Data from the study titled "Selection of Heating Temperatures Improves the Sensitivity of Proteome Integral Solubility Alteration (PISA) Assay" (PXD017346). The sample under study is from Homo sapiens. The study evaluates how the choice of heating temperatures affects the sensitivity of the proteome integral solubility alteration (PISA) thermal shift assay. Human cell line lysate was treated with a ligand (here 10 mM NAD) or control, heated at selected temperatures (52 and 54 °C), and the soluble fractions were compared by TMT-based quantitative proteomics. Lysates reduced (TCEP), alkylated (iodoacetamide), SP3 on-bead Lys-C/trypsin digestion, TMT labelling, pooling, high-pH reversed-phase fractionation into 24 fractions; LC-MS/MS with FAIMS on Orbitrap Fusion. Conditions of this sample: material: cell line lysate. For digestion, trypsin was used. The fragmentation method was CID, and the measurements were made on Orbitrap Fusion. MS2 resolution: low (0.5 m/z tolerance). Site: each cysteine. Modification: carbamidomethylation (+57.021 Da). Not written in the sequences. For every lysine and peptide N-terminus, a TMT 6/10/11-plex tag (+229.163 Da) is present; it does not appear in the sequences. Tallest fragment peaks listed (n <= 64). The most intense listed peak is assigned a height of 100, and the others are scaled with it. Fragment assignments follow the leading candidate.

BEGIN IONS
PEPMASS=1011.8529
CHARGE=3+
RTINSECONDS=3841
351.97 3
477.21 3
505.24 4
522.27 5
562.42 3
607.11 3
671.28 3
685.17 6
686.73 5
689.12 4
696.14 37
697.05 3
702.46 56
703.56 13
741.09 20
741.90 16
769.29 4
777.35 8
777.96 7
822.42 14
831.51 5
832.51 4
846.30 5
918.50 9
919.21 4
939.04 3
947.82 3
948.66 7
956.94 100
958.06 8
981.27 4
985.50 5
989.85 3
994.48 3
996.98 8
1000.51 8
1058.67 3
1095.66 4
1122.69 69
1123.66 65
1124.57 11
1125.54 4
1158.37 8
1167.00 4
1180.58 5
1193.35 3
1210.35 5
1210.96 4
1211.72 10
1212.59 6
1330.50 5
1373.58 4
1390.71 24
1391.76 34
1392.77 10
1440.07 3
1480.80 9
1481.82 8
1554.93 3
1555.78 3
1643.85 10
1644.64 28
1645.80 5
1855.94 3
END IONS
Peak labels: 956.94 y14++ | 1122.69 b7 | 702.46 y4 | 696.14 y10++ | 1390.71 y10 | 741.09 b10++ | 822.42 b11++ | 703.56 y4 isotope | 1643.85 b11 | 918.50 y6 | 1480.80 b10 | 1158.37 y17++ or b17-NH3++ | 777.35 y11++ | 1481.82 b10 isotope | 1180.58 y8 | 831.51 y5 | 351.97 y4++ | 477.21 y2 | 1058.67 b15++
Peptide candidates:
* FNLNQYLPNFYPLDM(+15.99)SEPQTK 0.99
Modified residues: oxidation on M15 | Formula: C134[13C]8H211N29[15N]2O40S | Precursor error: +0.3 ppm | Bond coverage: 8 of 20 | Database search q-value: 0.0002 | Taxon: Homo sapiens | Measured neutral mass: 3032.537 Da | Order not shown by the fragments: F1-L7, P8-F10, P12-L13, D14-M15, P18-Q19, T20-K21